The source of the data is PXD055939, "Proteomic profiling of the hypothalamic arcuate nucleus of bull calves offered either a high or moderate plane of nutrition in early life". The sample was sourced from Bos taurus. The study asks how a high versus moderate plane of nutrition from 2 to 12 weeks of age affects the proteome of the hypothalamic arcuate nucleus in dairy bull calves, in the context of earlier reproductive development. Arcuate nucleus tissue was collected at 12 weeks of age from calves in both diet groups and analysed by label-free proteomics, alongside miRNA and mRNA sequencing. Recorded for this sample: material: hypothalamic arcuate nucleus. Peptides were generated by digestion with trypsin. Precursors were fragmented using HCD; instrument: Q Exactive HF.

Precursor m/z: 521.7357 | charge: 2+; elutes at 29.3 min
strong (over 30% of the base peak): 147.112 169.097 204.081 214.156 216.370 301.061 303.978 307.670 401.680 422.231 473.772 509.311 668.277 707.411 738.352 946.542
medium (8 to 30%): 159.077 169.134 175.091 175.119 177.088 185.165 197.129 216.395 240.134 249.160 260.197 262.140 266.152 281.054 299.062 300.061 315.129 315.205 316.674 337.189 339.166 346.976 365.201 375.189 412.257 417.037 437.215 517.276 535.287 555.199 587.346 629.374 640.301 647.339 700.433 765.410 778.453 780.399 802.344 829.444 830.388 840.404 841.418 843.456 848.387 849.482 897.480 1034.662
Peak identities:
177.088	y2 +TG
375.189	y4 +PT
555.199	b5
668.277	b6 +L
159.077	y2-18
848.387	b8-18
204.081	a2
Candidates, best first:
  C(+57.02)AADHLPTTG	0.90
Molecular formula: C42H67N13O16S | Bonds covered: 3 of 9 | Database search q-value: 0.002 | Protein match: Formylglycine-generating enzyme (SUMF1, Q0P5L5) | Position in protein: 365-374 | Organism: Bos taurus | Stretches of unproven order: C1-H5, P7-T8, T9-G10